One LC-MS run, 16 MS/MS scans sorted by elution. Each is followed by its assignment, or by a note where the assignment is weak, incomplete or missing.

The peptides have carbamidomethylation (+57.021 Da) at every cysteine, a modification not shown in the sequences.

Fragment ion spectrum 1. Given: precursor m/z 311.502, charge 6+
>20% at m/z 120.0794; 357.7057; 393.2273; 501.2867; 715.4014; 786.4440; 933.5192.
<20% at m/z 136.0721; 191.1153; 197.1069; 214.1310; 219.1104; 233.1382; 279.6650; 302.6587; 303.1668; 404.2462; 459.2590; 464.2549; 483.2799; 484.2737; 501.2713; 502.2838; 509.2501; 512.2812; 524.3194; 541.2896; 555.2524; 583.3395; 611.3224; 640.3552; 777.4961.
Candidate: unidentified

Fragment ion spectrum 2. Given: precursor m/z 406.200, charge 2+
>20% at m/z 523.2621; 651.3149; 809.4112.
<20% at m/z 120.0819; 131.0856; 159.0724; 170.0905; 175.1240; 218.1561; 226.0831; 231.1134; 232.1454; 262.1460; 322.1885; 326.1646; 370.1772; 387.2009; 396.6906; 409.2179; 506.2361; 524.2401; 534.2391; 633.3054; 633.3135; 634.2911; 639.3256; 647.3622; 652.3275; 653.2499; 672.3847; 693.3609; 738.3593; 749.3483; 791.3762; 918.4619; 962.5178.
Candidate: SLSDSFR [65%]
Fragment assignments:
120.0819	Imm-F
322.1885	y2
409.2179	y3
506.2361	y4-H2O
524.2401	y4

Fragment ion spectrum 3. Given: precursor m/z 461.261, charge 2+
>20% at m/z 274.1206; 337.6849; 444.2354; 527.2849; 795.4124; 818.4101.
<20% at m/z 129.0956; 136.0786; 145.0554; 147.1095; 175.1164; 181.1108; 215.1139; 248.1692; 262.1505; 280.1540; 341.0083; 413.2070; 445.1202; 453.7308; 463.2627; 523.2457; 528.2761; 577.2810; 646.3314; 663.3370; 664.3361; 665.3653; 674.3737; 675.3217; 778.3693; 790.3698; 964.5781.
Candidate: no confident match

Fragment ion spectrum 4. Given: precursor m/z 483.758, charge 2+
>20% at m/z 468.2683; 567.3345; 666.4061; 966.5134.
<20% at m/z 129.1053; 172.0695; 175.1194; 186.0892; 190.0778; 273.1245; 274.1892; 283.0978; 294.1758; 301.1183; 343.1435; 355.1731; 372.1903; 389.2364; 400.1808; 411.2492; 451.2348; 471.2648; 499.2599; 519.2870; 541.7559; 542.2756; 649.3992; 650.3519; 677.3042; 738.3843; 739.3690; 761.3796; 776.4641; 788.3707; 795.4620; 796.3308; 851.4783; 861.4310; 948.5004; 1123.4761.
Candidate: unassigned

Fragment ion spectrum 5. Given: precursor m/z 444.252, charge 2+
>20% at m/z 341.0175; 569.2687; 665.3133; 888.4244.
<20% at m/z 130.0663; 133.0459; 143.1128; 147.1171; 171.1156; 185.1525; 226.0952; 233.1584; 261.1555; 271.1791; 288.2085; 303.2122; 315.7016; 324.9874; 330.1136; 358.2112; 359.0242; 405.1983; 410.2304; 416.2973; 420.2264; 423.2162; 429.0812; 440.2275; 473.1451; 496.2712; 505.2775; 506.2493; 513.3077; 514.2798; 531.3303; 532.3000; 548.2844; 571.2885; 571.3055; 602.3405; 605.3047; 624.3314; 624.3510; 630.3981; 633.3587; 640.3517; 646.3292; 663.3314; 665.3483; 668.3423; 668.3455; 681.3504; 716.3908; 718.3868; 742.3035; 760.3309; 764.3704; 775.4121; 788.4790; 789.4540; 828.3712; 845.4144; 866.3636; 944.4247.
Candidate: none found

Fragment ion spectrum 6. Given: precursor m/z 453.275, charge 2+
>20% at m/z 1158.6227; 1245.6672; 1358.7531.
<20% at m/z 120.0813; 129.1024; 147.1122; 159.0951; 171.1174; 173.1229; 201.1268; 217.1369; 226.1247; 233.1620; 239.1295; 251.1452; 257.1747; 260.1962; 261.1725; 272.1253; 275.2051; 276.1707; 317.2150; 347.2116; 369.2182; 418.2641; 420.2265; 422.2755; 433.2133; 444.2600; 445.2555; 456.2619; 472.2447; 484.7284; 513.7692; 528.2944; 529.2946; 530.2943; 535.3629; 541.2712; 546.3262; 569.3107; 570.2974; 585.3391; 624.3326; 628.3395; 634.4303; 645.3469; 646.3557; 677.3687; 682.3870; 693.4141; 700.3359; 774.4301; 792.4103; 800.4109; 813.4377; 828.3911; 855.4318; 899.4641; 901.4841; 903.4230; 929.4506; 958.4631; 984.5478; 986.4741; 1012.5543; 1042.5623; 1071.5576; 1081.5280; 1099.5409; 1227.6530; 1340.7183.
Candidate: DGVVLFKK [80%]
Fragment assignments:
120.0813	Imm-F
129.1024	y1-H2O
147.1122	y1
272.1253	b3
275.2051	y2
422.2755	y3
535.3629	y4
634.4303	y5

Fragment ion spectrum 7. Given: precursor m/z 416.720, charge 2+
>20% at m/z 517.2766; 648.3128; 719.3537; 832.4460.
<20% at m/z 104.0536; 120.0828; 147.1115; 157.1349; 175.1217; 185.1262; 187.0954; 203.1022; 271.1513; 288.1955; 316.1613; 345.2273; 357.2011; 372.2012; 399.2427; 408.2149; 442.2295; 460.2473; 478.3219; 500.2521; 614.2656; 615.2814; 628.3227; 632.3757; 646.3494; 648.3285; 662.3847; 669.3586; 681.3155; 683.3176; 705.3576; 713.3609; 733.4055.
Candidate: not identified

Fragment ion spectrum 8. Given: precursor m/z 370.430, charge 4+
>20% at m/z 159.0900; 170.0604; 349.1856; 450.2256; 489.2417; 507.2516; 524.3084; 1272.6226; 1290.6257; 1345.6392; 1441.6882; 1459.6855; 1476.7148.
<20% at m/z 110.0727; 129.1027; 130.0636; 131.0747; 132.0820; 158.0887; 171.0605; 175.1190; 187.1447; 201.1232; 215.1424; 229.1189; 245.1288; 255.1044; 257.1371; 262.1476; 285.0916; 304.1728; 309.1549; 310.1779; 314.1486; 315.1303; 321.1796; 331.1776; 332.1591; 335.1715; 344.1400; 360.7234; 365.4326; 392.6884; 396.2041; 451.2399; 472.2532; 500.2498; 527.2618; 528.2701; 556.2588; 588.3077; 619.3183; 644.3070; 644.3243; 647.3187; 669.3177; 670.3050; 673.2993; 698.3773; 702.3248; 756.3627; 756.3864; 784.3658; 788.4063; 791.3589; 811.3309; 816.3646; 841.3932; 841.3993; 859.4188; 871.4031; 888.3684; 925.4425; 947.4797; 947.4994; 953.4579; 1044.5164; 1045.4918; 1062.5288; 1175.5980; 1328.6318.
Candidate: unidentified

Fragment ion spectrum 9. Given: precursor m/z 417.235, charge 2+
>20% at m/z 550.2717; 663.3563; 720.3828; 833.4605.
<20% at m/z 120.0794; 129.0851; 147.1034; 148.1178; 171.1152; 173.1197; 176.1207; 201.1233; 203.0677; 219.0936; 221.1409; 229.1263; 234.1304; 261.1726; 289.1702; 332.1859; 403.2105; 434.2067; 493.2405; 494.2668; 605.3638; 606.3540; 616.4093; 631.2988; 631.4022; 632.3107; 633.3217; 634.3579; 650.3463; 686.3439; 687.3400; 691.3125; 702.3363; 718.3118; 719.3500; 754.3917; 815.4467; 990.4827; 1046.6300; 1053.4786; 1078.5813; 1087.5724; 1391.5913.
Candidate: IGLFNNR [70%]
Fragment assignments:
120.0794	Imm-F
171.1152	b2
332.1859	y5++
403.2105	y3
550.2717	y4
663.3563	y5
720.3828	y6

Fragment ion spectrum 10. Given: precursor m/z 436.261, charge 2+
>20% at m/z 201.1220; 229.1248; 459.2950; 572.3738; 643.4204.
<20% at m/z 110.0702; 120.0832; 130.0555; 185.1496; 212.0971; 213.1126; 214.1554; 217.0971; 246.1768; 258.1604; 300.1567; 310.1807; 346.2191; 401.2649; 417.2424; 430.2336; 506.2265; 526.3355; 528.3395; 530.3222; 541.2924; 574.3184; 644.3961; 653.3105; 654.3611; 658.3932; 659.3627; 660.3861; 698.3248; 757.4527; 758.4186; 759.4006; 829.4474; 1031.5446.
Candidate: no confident match

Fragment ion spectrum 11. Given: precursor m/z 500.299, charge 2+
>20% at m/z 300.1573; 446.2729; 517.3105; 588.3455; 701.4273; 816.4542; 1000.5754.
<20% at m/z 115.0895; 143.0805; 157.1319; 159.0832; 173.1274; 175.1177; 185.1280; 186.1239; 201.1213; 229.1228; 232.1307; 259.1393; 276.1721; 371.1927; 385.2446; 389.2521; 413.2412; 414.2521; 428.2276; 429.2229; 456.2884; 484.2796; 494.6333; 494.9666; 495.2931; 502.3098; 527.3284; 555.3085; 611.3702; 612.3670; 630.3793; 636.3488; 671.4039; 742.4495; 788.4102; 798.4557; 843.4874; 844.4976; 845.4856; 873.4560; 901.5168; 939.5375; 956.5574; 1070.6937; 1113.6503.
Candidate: unidentified
Several fragments fit a peptide of similar m/z: ALDLAAGITR [z=2] - y1 175.1177, b2 185.1280, b3 300.1573, y3 389.2521, b4 413.2412, y4 446.2729, b5 484.2796, y5 517.3105, y6 588.3455, y7 701.4273, y8 816.4542

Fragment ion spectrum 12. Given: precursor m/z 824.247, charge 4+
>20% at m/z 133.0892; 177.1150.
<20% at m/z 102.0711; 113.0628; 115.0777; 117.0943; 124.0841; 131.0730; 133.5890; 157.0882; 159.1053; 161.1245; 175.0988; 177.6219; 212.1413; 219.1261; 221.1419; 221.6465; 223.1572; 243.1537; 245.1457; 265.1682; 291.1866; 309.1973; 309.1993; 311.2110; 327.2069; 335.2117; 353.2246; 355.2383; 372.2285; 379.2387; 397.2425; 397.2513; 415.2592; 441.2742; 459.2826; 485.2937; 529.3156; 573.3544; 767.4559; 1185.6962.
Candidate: not identified

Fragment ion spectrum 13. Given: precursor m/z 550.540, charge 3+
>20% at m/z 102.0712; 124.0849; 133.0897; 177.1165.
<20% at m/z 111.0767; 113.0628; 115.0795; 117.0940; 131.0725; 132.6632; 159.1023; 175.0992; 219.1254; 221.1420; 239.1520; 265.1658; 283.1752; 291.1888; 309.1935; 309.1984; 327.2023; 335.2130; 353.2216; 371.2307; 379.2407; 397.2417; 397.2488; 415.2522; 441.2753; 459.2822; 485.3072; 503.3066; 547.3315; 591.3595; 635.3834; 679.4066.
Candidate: no peptide assigned

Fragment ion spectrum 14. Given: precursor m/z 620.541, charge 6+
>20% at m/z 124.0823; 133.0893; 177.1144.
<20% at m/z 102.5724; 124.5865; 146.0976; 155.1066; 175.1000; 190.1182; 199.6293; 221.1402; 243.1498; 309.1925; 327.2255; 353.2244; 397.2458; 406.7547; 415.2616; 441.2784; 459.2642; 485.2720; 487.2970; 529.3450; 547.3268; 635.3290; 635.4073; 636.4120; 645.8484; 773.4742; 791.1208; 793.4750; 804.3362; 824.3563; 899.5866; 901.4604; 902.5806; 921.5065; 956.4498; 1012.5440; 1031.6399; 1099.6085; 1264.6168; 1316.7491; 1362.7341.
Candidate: none found

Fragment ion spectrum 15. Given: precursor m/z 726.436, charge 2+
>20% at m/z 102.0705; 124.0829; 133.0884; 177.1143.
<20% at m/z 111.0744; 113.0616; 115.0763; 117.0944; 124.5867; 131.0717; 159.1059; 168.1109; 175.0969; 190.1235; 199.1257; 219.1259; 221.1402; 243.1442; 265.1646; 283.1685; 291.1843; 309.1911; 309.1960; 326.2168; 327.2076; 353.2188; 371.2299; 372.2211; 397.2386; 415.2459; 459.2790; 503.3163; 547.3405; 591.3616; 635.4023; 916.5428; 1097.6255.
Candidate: unidentified

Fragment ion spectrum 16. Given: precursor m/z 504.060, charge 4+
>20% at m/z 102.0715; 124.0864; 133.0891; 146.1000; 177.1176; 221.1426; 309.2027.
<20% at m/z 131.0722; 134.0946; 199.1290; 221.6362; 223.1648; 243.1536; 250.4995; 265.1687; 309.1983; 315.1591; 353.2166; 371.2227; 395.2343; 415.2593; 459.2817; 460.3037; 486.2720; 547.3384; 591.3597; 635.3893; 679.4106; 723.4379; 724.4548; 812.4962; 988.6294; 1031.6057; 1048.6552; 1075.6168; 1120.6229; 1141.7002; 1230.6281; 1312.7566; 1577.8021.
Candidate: no confident match

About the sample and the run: Proteolytic enzyme: trypsin.